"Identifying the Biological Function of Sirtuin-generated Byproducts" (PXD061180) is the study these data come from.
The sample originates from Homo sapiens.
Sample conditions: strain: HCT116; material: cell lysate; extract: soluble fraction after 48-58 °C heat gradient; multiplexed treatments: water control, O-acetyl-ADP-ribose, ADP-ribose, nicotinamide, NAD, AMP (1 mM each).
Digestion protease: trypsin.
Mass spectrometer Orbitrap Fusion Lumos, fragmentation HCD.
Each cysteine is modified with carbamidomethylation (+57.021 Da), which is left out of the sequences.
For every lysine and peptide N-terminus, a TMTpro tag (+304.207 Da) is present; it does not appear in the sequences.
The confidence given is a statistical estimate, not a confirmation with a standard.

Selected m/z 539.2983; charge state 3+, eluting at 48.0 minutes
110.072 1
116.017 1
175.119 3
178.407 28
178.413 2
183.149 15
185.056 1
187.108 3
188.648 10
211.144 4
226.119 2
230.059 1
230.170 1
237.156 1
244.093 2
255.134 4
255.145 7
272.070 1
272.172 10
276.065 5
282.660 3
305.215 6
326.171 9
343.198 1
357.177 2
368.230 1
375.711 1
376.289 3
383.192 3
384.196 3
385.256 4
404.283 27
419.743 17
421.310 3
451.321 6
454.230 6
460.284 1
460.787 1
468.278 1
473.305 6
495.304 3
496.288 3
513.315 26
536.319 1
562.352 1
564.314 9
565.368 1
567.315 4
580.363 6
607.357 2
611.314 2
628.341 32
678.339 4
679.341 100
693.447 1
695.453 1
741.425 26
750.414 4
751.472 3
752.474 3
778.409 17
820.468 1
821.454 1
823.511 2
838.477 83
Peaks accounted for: [(175.119, "y1 +R"), (272.172, "y2 +P"), (385.256, "y3 +L"), (513.315, "y4 +Q"), (628.341, "y5 +D"), (741.425, "y6 +L"), (838.477, "y7 +P"), (419.743, "y7++"), (404.283, "b1 +V"), (564.314, "b2 +C"), (679.341, "b3 +D"), (778.409, "b4 +V"), (255.145, "y2-NH3"), (368.230, "y3-NH3"), (495.304, "y4-H2O"), (496.288, "y4-NH3"), (611.314, "y5-NH3"), (820.468, "y7-H2O"), (821.454, "y7-NH3"), (376.289, "a1"), (536.319, "a2"), (750.414, "a4"), (183.149, "PL-CO internal"), (211.144, "PL internal"), (244.093, "DQ internal"), (276.065, "CD internal"), (326.171, "PLD internal"), (357.177, "LDQ internal"), (454.230, "PLDQ internal"), (567.315, "PLDQL internal"), (305.215, "tag ion")]
Sequence: VCDVPLDQLPR - 0.99
Modified residues: only the fixed ones | Elemental formula: C64[13C]7H119N17[15N]2O21S | Calculated mass: 1614.8724 Da | Precursor error: +0.4 ppm | Backbone bonds with an ion: 10 of 10 | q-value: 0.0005 | Measured neutral mass: 1614.873 Da | Residues the ladder does not order: none